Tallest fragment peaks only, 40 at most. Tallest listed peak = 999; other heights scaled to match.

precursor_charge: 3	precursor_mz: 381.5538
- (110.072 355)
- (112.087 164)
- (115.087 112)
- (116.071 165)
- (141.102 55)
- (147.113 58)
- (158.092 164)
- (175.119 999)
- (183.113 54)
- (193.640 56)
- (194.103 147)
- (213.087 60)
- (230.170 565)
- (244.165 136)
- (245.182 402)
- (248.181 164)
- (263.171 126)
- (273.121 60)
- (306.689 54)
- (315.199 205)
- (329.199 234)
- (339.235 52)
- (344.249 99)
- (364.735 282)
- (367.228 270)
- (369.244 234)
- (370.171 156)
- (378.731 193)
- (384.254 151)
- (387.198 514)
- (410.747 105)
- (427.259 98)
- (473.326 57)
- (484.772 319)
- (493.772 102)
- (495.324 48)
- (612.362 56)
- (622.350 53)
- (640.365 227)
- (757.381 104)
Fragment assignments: y1+ at 175.12, whole tag at 230.17, y3+ at 387.20, b7++ at 484.77, b4++ at 329.20, b4-NH3+ at 640.37, b5++ at 378.73, imm(R-NH3) at 112.09, y1-NH3+ at 158.09, y3-NH3+ at 370.17, y3++ at 194.10, y7+ at 757.38, b6++ at 427.26, y2-NH3+ at 273.12, int. PD at 213.09, b1++ at 193.64
Proposed peptide: (tmt)-RPSSVPDR (very likely, 95%)
Modifications: a TMT 6/10/11-plex tag on the N-terminus; Chemical formula: C45[13C]4H84N15[15N]O15; Theoretical neutral mass: 1141.6407 Da; Precursor mass error: -1.0 ppm

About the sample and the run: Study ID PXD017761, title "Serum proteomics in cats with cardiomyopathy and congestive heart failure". This sample is of Felis catus origin. Conditions of this sample: material: serum. Peptides were produced with trypsin as the protease. Recorded on Q Exactive.